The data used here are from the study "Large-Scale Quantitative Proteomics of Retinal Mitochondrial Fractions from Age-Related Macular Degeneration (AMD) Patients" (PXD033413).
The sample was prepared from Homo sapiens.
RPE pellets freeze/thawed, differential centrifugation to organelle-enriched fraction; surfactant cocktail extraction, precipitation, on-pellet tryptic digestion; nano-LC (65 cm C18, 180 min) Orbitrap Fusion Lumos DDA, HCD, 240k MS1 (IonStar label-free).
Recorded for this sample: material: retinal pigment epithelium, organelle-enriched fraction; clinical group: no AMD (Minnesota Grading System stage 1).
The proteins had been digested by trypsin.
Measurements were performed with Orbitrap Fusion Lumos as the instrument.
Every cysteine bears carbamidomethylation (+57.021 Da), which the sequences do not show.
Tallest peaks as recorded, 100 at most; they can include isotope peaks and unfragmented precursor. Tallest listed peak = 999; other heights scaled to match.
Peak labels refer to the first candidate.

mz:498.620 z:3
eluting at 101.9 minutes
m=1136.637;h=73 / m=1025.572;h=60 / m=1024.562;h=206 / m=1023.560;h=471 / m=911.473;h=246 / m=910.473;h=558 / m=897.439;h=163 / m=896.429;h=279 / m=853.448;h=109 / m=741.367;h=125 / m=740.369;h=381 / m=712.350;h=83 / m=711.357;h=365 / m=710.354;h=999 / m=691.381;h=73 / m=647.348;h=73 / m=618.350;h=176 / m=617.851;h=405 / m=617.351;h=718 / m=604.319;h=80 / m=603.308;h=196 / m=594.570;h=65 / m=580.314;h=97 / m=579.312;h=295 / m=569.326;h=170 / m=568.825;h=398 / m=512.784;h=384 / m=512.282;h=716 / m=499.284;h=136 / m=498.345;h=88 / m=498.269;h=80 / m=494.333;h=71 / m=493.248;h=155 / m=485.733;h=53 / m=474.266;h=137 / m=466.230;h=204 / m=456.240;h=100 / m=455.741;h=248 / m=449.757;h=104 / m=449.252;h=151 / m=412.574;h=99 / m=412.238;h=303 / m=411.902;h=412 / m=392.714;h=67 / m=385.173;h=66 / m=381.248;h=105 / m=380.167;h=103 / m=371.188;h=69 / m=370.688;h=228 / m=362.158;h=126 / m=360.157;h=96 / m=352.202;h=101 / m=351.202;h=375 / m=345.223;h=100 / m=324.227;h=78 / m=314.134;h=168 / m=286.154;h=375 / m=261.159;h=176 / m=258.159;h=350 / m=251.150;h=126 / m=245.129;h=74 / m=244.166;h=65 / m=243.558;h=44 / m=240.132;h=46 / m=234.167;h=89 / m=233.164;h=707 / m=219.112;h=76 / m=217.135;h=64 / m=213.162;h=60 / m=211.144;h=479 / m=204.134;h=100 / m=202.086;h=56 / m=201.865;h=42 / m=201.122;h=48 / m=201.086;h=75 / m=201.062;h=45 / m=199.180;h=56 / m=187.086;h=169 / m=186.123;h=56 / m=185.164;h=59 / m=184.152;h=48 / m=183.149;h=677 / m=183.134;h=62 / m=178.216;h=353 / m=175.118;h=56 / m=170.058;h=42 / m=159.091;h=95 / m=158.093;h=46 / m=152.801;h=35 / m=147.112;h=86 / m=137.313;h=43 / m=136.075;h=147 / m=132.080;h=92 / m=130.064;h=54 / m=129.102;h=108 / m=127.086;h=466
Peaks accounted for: y1 = 175.12, y3 = 345.22, y4 = 474.27, y5 = 603.31, y6 = 740.37, y6 2+ = 370.69, y7 = 853.45, y8 = 910.47, y8 2+ = 455.74, y9 = 1023.56, y9 2+ = 512.28, y10 = 1136.64, y10 2+ = 568.83, y11 2+ = 617.35, y11 3+ = 411.90, b2 = 261.16, y1-NH3 = 158.09, a2 = 233.16, int PLL = 324.23, int PLLG = 381.25, int PLLGL = 494.33, a2 13C = 234.17, y6 2+ 13C = 371.19, y11 3+ 13C = 412.24, y11 3+ 13C2 = 412.57, y8 2+ 13C = 456.24, y9 2+ 13C = 512.78, y10 2+ 13C = 569.33, y11 2+ 13C = 617.85, y11 2+ 13C2 = 618.35, y6 13C = 741.37, y8 13C = 911.47, y9 13C = 1024.56, y9 13C2 = 1025.57
Best candidate: IFPLLGLHEEGLR
Posterior probability: 99%
Calculated mass: 1492.8402 Da; Matched intensity: 47%; Bonds covered: 10 of 12; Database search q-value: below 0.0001; Measured neutral mass: 1492.838 Da
Probably co-isolated: VWMIDFGK, charge 2, m/z 498.25; its peaks: y1 = 147.11, y2 = 204.13, b2 = 286.15, y3 = 351.20, y4 = 466.23, y5 = 579.31, y6 = 710.35, y7 = 896.43